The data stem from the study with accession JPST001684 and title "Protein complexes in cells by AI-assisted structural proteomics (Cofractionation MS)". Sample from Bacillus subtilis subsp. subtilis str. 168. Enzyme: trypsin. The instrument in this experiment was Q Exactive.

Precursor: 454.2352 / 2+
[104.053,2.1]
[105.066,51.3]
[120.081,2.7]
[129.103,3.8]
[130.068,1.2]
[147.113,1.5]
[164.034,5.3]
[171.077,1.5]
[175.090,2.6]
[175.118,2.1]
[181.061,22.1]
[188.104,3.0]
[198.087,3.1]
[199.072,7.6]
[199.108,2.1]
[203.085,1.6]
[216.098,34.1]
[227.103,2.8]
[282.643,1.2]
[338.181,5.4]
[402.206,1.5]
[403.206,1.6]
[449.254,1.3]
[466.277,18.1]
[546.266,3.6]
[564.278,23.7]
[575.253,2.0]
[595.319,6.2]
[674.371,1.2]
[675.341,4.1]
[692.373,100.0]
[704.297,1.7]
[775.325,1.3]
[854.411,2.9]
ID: SQPEYRK
Estimated confidence: very strong, 98%
Chemical formula: C39H62N12O13; Monoisotopic mass: 906.4559 Da; Precursor mass error: -0.1 ppm; Intensity explained: 61%; Backbone bonds with an ion: 4 of 6; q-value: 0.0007; Source protein: Uroporphyrinogen decarboxylase (hemE, P32395); Species: Bacillus subtilis; Observed mass: 906.456 Da
Marked peaks: 129.10 y1-H2O | 147.11 y1 | 188.10 a2 | 198.09 b2-H2O | 199.07 b2-NH3 | 199.11 int. PE-CO | 216.10 b2 | 227.10 int. PE | 338.18 y5-NH3^2 | 402.21 y6-NH3^2 | 449.25 y3-NH3 | 466.28 y3 | 546.27 int. PEYR | 595.32 y4 | 675.34 y5-NH3 | 692.37 y5